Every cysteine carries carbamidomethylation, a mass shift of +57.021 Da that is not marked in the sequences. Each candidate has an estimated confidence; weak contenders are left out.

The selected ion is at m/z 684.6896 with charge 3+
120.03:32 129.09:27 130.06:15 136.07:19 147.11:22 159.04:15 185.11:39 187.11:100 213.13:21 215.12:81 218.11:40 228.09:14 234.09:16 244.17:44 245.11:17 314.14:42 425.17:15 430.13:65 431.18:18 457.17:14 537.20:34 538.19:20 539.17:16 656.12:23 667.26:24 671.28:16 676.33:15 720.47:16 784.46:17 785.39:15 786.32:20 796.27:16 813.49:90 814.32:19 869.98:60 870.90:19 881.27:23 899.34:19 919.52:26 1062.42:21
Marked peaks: 147.11 -> y1; 218.11 -> y2; 430.13 -> y4; 671.28 -> y6; 786.32 -> y7; 899.34 -> y8; 1062.42 -> y9; 656.12 -> y11++; 720.47 -> y12++; 813.49 -> y14++; 869.98 -> y15++; 919.52 -> y16++; 215.12 -> b2; 314.14 -> b3; 129.09 -> y1-H2O; 187.11 -> a2; 120.03 -> Imm-F; 136.07 -> Imm-Y; 431.18 -> y4 M+1
Proposed peptides:
* DVVIGEETFYLDKIPDAK | very strong, 99%
Mods: none
Formula: C94H146N20O31
Theoretical neutral mass: 2051.0463 Da
Precursor error: +0.3 ppm
Cleavages seen: 12 of 17
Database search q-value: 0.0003
Protein's organism: Exaiptasia diaphana
Residues the ladder does not order: D1-V2, G5-E6, T8-F9, K13-I14, P15-D16

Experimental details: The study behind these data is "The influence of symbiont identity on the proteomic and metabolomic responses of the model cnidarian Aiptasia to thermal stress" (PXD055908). The specimen is from Exaiptasia diaphana. Sample conditions: material: host tissue fraction (symbionts removed). Digest: trypsin. The measurements used Orbitrap Fusion Lumos as the mass spectrometer and HCD for fragmentation. Fragments were measured at unit resolution, so match them within 0.5 m/z.